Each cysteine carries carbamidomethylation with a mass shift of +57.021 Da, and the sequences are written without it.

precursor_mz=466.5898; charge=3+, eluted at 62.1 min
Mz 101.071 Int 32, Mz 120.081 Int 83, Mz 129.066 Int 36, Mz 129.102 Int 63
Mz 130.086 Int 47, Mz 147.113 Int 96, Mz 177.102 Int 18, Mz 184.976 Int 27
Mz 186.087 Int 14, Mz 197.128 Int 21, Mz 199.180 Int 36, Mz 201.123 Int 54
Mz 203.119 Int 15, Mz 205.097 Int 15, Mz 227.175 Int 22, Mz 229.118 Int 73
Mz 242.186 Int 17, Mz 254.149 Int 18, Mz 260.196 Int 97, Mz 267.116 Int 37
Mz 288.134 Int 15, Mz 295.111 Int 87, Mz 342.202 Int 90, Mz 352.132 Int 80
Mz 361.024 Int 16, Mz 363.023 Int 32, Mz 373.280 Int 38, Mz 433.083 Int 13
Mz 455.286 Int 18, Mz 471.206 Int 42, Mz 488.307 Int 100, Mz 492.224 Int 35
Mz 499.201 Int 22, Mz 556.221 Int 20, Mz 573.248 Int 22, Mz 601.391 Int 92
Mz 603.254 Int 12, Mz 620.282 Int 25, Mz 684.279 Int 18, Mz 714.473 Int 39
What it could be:
- M[+15.9949]FGFGQLIDILK (high)
Modifications: oxidation on M1 | Theoretical neutral mass: 1396.7425 Da | Intensity explained: 87% | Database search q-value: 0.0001 | From protein: Phosphate acetyltransferase (pta, C7GFE6) | Location: 20-31 | Protein's organism: Roseburia intestinalis | Precursor neutral mass: 1396.748 Da | Order not fixed by the main ion series: M1-F2
Ion assignments:
| m/z | ion |
|---|---|
| 488.31 | y4 |
| 260.20 | y2 |
| 147.11 | y1 |
| 601.39 | y5 |
| 342.20 | int. LID |
| 295.11 | b2 |
| 120.08 | imm. F |
| 352.13 | b3 |
| 229.12 | int. ID |
| 129.10 | y1-18 |
| 201.12 | int. ID-28 |
| 130.09 | y1-17 |
| 471.21 | a4 |
| 714.47 | y6 |
| 373.28 | y3 |
| 267.12 | a2 |
| 199.18 | int. LI-28 |
| 492.22 | b5-64 |
| 101.07 | imm. Q |
| 620.28 | b6-64 |
| 227.18 | int. LI |
| 499.20 | b4 |
| 556.22 | b5 |
| 455.29 | int. LIDI |
| 177.10 | int. FG-28 |
| 684.28 | b6 |
| 242.19 | y2-18 |
| 288.13 | b3-64 |
| 205.10 | int. FG |
| 186.09 | int. GQ |

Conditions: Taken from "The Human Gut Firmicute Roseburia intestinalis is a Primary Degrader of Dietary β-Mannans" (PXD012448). Sample source (organism): Roseburia intestinalis L1-82. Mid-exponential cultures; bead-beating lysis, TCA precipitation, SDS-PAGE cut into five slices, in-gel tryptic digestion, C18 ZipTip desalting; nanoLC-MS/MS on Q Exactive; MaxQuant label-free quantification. Conditions of this sample: strain: L1-82; genome: PRJNA30005; medium: YCFA with 0.5% glucose; time: mid-exponential phase. The digest was prepared with trypsin. MS/MS on Q Exactive, fragmentation by HCD.